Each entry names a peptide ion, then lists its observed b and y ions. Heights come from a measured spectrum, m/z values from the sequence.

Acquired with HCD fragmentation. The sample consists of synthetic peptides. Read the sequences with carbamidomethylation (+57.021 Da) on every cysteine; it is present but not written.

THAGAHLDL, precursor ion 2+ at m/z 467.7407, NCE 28
132.102	4	y1
239.114	96	b2
247.129	19	y2
288.138	66	b6^2
310.151	18	b3
344.680	23	b7^2
360.213	5	y3
367.172	2	b4
402.193	100	b8^2
417.217	47	y8^2
438.210	13	b5
497.272	9	y4
568.309	2	y5
575.268	44	b6
625.330	14	y6
688.353	6	b7
696.367	58	y7
803.379	3	b8

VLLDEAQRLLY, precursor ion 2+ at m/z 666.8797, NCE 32
182.081	19	y1
213.160	100	b2
295.165	17	y2
326.244	7	b3
441.271	6	b4
463.259	37	b8^2
519.801	3	b9^2
560.803	1	y9^2
564.350	15	y4
570.313	3	b5
641.350	1	b6
692.409	20	y5
763.446	43	y6
892.489	46	y7
925.510	22	b8
1007.516	96	y8
1038.594	28	b9
1120.600	93	y9
1151.678	6	b10
1233.684	10	y10

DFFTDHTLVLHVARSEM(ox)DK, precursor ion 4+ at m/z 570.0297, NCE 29
147.113	2	y1
263.103	14	b2
426.698	2	y7^2
476.232	3	y8^2
544.761	9	y9^2
551.291	9	y14^3
551.623	10	b14^3
589.633	8	y15^3
601.303	8	y10^2
623.316	27	y16^3
623.648	34	b16^3
650.838	6	y11^2
672.339	89	y17^3
672.660	100	b17^3
707.380	7	y12^2
757.903	6	y13^2
852.388	2	y7

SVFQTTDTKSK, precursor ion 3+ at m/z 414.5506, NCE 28
147.113	23	y1
187.108	35	b2
232.147	13	y4^2
234.145	12	y2
289.661	2	y5^2
340.185	8	y6^2
362.240	7	y3
390.709	8	y7^2
454.738	8	y8^2
462.235	6	b4
463.287	20	y4
528.272	26	y9^2
548.269	1	b10^2
563.282	2	b5
577.806	2	y10^2
578.314	19	y5
679.362	37	y6
780.410	100	y7
908.468	7	y8

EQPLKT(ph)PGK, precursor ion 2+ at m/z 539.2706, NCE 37
147.113	23	y1
204.134	18	y2
258.108	55	b2
301.187	100	y3
410.720	33	y7^2
482.201	10	y4
610.296	27	y5
723.380	14	y6
820.433	79	y7

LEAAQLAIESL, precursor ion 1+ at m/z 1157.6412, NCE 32
132.102	4	y1
219.134	5	y2
243.134	63	b2
314.171	100	b3
348.177	5	y3
385.208	64	b4
461.261	4	y4
513.267	88	b5
626.351	64	b6
645.382	2	y6
697.388	71	b7
810.472	15	b8
939.515	4	b9

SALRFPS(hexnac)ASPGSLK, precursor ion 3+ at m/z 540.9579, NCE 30
147.113	35	y1
159.076	6	b2
260.197	30	y2
347.229	8	y3
428.262	23	b4
501.303	100	y5
575.330	21	b5
588.335	25	y6
659.372	6	y7
731.899	15	y12^2

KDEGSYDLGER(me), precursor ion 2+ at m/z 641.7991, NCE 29
189.135	16	y1
244.129	18	b2
318.177	2	y2
373.172	11	b3
375.199	12	y3
430.193	3	b4
488.283	43	y4
517.225	3	b5
603.310	17	y5
680.289	3	b6
766.373	22	y6
795.316	20	b7
853.405	15	y7
908.400	4	b8
910.427	51	y8
965.421	1	b9
1039.469	57	y9
1094.464	6	b10
1154.496	100	y10

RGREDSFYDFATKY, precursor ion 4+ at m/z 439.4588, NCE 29
182.081	3	y1
241.634	2	y4^2
307.654	12	b5^2
310.176	10	y2
315.168	3	y5^2
351.170	10	b6^2
411.224	17	y3
424.704	45	b7^2
482.261	18	y4
506.236	24	b8^2
527.748	4	y8^2
563.749	100	b9^2
629.329	4	y5
637.283	9	b10^2
744.356	2	y6

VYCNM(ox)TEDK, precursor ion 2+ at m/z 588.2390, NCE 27
147.113	3	y1
262.140	8	y2
263.139	26	b2
391.182	3	y3
423.170	7	b3
457.173	23	y7^2
492.230	4	y4
538.705	50	y8^2
639.265	3	y5
684.248	3	b5
753.308	27	y6
913.339	100	y7
914.338	23	b7
1076.402	27	y8